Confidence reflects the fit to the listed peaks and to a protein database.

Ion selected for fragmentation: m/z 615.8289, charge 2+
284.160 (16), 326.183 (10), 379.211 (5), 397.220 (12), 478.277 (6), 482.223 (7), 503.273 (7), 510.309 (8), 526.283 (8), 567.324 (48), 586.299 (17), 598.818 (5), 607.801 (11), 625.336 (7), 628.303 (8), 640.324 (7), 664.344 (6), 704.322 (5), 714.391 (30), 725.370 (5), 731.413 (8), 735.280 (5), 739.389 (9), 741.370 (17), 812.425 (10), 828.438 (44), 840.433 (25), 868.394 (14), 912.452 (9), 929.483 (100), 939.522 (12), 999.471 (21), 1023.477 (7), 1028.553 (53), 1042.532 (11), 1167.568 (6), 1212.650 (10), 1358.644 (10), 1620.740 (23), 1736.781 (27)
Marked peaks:
y3: 326.183
y4: 397.220
y5: 510.309
y6: 567.324
y7: 714.391
y8: 828.438
y9: 929.483
y10: 1028.553
b10: 1042.532
y4-H2O: 379.211
y9-NH3: 912.452
b3-H2O: 284.160
b7-NH3: 704.322
Possible peptides:
- TTVTNFGLAHVA - very strong
Mods: none | Formula: C55H87N15O17 | Error: +2.3 ppm | Intensity explained: 54% | Bonds covered: 9 of 11 | Precursor neutral mass: 1229.643 Da | Order not fixed by the main ion series: V11-A12

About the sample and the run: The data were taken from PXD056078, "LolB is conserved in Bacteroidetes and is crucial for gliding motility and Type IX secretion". The sample under study is from Flavobacterium johnsoniae. The peptides result from digestion with trypsin. The experiment used timsTOF Pro as its mass spectrometer.